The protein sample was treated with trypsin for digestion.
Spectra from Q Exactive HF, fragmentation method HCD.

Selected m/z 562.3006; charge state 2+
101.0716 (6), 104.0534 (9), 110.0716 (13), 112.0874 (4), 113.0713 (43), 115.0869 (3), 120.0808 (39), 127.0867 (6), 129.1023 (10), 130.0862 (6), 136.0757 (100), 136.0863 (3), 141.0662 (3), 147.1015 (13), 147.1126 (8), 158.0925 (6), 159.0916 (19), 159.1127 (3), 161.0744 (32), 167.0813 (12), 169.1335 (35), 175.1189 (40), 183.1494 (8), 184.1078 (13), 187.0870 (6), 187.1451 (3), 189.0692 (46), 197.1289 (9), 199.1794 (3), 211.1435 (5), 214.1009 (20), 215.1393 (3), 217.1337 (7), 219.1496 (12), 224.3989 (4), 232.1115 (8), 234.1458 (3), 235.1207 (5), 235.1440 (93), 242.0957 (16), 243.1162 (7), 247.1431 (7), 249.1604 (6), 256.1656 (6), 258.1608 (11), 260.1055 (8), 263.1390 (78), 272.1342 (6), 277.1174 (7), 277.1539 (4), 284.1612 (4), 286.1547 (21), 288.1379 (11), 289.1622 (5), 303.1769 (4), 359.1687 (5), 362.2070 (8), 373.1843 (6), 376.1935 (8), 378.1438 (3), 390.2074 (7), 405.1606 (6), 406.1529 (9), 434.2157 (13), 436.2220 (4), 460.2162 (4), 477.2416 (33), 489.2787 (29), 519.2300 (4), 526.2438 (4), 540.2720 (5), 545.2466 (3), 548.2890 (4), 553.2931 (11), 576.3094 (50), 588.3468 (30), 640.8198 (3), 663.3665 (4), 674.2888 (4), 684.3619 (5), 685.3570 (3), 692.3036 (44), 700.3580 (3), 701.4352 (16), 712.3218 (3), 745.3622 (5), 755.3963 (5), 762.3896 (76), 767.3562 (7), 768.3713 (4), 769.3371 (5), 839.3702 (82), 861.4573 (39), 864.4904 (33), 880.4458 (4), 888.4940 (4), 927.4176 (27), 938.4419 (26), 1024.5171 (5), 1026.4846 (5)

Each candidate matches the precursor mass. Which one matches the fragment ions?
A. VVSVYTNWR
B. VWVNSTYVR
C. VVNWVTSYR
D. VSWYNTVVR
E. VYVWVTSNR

It is E, VYVWVTSNR.

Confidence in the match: confident
Ion assignments:
- immonium R-NH3, 112.0874
- immonium Y, 136.0757
- y1-NH3, 158.0925
- immonium W, 159.0916
- y1, 175.1189
- a2, 235.1440
- b2, 263.1390
- y2-NH3, 272.1342
- y2, 289.1622
- y3-NH3, 359.1687
- b3, 362.2070
- y6-NH3++, 373.1843
- y3, 376.1935
- y4-NH3, 460.2162
- y4, 477.2416
- b4, 548.2890
- precursor-H2O++, 553.2931
- y5, 576.3094
- y6-NH3, 745.3622
- y6, 762.3896
- y7, 861.4573
- y8, 1024.5171